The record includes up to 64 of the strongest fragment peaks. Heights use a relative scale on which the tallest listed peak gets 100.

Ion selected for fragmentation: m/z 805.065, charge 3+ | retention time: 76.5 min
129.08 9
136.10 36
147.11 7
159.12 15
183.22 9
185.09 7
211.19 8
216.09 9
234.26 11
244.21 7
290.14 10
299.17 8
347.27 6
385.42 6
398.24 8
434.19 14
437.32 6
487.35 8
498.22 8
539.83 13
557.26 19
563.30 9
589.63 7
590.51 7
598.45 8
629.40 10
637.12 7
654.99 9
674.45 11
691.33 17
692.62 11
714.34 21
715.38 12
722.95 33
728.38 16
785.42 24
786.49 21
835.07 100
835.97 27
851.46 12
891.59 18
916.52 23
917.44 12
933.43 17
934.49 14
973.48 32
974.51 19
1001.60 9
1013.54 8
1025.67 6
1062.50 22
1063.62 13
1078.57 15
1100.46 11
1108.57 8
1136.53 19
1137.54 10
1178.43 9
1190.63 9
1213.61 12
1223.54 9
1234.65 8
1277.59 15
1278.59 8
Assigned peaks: 147.11 -> y1; 234.26 -> y2; 347.27 -> y3; 434.19 -> y4; 563.30 -> y5; 691.33 -> y6; 933.43 -> y8; 1062.50 -> y9; 1190.63 -> y10; 1277.59 -> y11; 498.22 -> b4; 629.40 -> b5; 728.38 -> b6; 785.42 -> b7; 916.52 -> b8; 973.48 -> b9; 487.35 -> b9²⁺; 1136.53 -> b10; 1223.54 -> b11; 216.09 -> y2-H2O; 129.08 -> a1 or y1-H2O; 136.10 -> immonium Y; 917.44 -> b8 isotope; 974.51 -> b9 isotope; 1063.62 -> y9 isotope; 1137.54 -> b10 isotope; 1278.59 -> y11 isotope
Proposed sequence: RIDIMVGMGYSQEEIQESLSK
P(correct): 99%
Chemical formula: C102H169N27O36S2
Calculated mass: 2412.1665 Da
Bond coverage: 16 of 20
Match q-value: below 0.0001
Observed mass: 2412.173 Da
Order not fixed by the main ion series: R1-I4, E14-I15

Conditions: Source species: Mus musculus. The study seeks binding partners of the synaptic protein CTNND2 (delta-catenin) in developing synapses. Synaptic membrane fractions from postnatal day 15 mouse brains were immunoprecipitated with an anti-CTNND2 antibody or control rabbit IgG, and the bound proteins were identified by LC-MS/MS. Experimental condition: strain: Swiss; material: brain synaptic membrane fraction; time: postnatal day 15. Proteolysis was carried out with trypsin. Fragmentation: HCD; instrument: Orbitrap Fusion. Low-resolution MS/MS; allow 0.5 m/z on fragment masses.